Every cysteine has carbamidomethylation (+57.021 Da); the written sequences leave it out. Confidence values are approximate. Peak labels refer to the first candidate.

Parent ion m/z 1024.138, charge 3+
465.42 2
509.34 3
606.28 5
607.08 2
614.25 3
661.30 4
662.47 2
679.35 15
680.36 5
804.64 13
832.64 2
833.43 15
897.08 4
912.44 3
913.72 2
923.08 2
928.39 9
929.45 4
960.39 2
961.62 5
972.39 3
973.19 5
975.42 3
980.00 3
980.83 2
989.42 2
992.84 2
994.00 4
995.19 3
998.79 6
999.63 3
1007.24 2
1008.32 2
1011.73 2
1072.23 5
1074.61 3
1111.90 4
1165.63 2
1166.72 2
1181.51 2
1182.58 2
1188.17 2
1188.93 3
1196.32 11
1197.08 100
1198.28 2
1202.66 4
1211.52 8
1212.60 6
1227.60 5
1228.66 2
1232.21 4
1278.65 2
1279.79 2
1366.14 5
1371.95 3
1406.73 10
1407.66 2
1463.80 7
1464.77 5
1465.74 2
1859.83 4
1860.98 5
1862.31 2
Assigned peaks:
ion	m/z
y6	614.25
y10	928.39
y13	1211.52
y13^2	606.28
y17^2	804.64
y19^2	897.08
y25^2	1196.32
y26^2	1232.21
b8	679.35
b12	1074.61
b14	1278.65
b15	1406.73
b16	1463.80
b20	1859.83
b23^2	1072.23
b8-H2O	661.30
b8-H2O 13C	662.47
b8 13C	680.36
y10 13C	929.45
y13 13C	1212.60
b14 13C	1279.79
b15 13C	1407.66
b16 13C	1464.77
b20 13C	1860.98
Match: GLP(ox)GPP(ox)GAP(ox)GPQGFQGPP(ox)GEPGEP(ox)GGSGPMGPR
Confidence: outside chance
Alternative assignments: none found
Precursor neutral mass: 3069.392 Da

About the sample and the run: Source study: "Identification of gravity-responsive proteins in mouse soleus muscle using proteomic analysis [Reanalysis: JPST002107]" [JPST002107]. Species sampled: Mus musculus. The sample: strain: C57BL/6J; material: soleus muscle; treatment: hypergravity. Proteins were cut into peptides with trypsin. The instrument used was LTQ Orbitrap Elite. The fragment scans are low resolution (about ±0.5 m/z).